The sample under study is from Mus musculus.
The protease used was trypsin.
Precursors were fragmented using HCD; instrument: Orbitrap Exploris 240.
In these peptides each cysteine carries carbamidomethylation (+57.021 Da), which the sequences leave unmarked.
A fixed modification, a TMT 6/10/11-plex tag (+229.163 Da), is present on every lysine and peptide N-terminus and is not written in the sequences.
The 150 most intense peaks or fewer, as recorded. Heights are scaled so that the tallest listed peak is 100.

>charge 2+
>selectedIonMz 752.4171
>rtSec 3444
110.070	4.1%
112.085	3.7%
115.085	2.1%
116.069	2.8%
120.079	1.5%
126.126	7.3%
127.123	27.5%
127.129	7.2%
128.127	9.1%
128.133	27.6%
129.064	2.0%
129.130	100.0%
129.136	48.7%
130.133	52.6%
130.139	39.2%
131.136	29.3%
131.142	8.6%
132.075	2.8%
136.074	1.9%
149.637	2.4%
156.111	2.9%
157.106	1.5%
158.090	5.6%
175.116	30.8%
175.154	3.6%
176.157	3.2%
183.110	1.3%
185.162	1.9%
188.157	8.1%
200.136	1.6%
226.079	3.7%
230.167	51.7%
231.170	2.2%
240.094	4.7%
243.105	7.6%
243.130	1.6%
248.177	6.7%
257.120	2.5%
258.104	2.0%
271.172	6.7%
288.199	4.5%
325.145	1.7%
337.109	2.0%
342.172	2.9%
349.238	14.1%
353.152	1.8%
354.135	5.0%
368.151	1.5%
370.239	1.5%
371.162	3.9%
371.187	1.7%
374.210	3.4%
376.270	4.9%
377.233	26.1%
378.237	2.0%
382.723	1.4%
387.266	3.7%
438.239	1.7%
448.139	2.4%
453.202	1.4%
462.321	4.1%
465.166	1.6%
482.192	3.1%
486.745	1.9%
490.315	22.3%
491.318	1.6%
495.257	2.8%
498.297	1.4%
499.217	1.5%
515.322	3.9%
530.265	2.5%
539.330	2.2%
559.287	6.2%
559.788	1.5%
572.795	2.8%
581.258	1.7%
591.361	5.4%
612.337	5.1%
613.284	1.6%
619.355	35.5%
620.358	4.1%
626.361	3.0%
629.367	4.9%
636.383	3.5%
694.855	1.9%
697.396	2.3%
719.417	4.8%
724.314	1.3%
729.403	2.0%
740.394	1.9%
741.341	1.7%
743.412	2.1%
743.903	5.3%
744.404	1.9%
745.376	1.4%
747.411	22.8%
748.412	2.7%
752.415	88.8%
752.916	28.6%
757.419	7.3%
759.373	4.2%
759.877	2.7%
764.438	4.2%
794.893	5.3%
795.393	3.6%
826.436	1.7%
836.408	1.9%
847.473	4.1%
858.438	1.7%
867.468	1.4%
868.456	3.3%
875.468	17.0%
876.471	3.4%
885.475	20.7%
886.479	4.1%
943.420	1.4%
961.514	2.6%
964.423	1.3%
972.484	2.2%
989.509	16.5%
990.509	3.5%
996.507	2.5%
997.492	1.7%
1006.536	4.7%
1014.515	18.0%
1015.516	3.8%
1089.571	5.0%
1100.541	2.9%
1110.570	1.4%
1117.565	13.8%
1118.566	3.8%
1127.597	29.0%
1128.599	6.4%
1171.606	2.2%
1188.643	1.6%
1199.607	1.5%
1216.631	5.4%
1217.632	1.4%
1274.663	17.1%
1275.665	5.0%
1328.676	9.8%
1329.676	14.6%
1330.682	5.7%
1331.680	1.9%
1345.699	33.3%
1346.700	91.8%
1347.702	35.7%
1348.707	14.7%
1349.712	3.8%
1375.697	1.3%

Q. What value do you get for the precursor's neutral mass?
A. First m/z − 1.00728, then × 2: 1502.820 Da.

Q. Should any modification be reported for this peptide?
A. No, none.

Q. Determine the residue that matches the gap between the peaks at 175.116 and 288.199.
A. The gap amounts to 113.083; the matching residue is leucine or isoleucine (L/I) at residue mass 113.084.

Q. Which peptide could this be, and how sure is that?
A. FLEQQNQVLR (prob. 99%)

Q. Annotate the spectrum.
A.
112.085 → immonium R-NH3
120.079 → immonium F
126.126 → reporter
127.123 → reporter
127.129 → reporter
128.127 → reporter
128.133 → reporter
129.130 → reporter
129.136 → reporter
130.133 → reporter
130.139 → reporter
131.136 → reporter
131.142 → reporter
157.106 → y1-H2O
158.090 → y1-NH3
175.116 → y1
230.167 → intact tag
231.170 → intact tag isotope
240.094 → int(EQ-H2O)
243.105 → int(QN)
243.130 → int(LE)
257.120 → int(QQ)
258.104 → int(EQ)
271.172 → y2-NH3
288.199 → y2
342.172 → int(NQV)
349.238 → a1
370.239 → y3-NH3
371.162 → int(QQN)
371.187 → int(LEQ)
377.233 → b1
378.237 → b1 isotope
387.266 → y3
462.321 → a2
490.315 → b2
491.318 → b2 isotope
498.297 → y4-NH3
499.217 → int(QQNQ)
515.322 → y4
591.361 → a3
612.337 → y5-NH3
619.355 → b3
620.358 → b3 isotope
629.367 → y5
719.417 → a4
729.403 → b4-H2O
740.394 → y6-NH3
743.412 → prec-H2O++
743.903 → prec-NH3++
744.404 → prec-NH3++ isotope
747.411 → b4
748.412 → b4 isotope
752.415 → prec++
752.916 → prec++ isotope
757.419 → y6
847.473 → a5
858.438 → b5-NH3
868.456 → y7-NH3
875.468 → b5
876.471 → b5 isotope
885.475 → y7
886.479 → y7 isotope
961.514 → a6
972.484 → b6-NH3
989.509 → b6
990.509 → b6 isotope
996.507 → y8-H2O
997.492 → y8-NH3
1014.515 → y8
1015.516 → y8 isotope
1089.571 → a7
1100.541 → b7-NH3
1110.570 → y9-NH3
1117.565 → b7
1118.566 → b7 isotope
1127.597 → y9
1128.599 → y9 isotope
1188.643 → a8
1199.607 → b8-NH3
1216.631 → b8
1217.632 → b8 isotope

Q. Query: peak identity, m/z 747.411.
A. The ion observed at m/z 747.411 is b4. It represents the first 4 residues (FLEQ), charge 1+.